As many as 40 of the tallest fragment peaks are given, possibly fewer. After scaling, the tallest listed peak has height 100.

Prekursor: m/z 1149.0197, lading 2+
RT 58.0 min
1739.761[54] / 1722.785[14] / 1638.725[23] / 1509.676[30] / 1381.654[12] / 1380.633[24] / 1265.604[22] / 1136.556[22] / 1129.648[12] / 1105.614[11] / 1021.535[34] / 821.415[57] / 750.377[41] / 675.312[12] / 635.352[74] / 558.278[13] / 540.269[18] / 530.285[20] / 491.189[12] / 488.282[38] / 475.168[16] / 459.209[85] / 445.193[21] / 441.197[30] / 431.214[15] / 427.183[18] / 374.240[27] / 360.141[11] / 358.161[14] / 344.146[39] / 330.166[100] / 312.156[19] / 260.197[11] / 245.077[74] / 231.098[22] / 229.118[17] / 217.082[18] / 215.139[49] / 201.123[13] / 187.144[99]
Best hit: TLDEVTEEDEDSLADFNNLK
Reliability: 99%
Formula: C96H149N23O42
Mass error: +0.8 ppm
Share of listed intensity explained: 94%
From protein: Zinc finger protein 638 (ZNF638, Q14966)
Peak identities: 330.166 (b3); 187.144 (a2); 459.209 (b4); 245.077 (internal DE); 635.352 (y5); 821.415 (y7); 1739.761 (y15); 215.139 (b2); 750.377 (y6); 344.146 (internal DEV); 488.282 (y4); 1021.535 (y9); 1509.676 (y13); 441.197 (b4-H2O); 374.240 (y3); 1380.633 (y12); 1638.725 (y14); 231.098 (internal TE); 1136.556 (y10); 1265.604 (y11); 445.193 (internal DEVT); 530.285 (a5); 312.156 (b3-H2O); 540.269 (b5-H2O); 217.082 (internal DE-CO); 229.118 (internal LD); 475.168 (internal TEED); 431.214 (a4); 358.161 (internal LDE); 558.278 (b5); 201.123 (internal VT); 491.189 (internal DFNN); 360.141 (internal TEE); 260.197 (y2)

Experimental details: The analysed material came from Homo sapiens. Conditions of this sample: clinical group: histologically normal; time: adult; material: monocytes; extract: basic reversed-phase peptide fractionation; method: basic reversed-phase fractionation, LTQ Orbitrap Elite; fraction: 15. Fragmentation method: HCD.